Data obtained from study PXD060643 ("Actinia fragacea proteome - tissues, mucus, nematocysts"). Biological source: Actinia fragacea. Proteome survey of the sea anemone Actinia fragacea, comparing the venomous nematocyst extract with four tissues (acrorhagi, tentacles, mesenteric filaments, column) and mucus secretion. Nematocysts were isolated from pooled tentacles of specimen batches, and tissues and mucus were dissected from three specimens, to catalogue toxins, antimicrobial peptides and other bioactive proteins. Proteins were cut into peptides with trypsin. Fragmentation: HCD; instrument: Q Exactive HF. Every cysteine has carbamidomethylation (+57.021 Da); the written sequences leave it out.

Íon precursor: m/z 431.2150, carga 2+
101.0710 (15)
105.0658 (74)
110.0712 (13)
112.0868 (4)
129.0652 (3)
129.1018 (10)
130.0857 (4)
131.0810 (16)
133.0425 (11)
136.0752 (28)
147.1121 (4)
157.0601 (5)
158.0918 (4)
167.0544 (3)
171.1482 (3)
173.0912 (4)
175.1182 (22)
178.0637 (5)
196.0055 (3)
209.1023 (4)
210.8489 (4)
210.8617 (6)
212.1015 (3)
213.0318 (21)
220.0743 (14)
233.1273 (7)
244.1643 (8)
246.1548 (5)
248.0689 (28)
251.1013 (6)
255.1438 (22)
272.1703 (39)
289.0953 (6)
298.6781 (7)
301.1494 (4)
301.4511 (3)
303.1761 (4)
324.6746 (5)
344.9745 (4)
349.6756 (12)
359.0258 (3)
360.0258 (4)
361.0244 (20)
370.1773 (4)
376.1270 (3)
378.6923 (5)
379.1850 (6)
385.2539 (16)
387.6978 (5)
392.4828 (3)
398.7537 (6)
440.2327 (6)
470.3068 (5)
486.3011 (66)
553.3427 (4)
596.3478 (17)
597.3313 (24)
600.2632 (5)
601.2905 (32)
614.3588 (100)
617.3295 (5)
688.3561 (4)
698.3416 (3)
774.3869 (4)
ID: SCQTLPR
Probability: 0.99
Formula: C34H60N12O12S
Calculated monoisotopic mass: 860.4174 Da
Precursor mass error: -2.3 ppm
Explained intensity: 53%
Bond coverage: 6 of 6
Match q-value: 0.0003
Observed mass: 860.415 Da
Peak identities: immonium Q at 101.0710; immonium R-NH3 at 112.0868; immonium C(cam) at 133.0425; y1-NH3 at 158.0918; y1 at 175.1182; a2 at 220.0743; b2 at 248.0689; y2-NH3 at 255.1438; y2 at 272.1703; int(CQ) at 289.0953; y5-H2O 2+ at 298.6781; b3 at 376.1270; y6-H2O 2+ at 378.6923; y6-NH3 2+ at 379.1850; y3 at 385.2539; y6 2+ at 387.6978; y4 at 486.3011; y5-H2O at 596.3478; y5-NH3 at 597.3313; y5 at 614.3588; y6 at 774.3869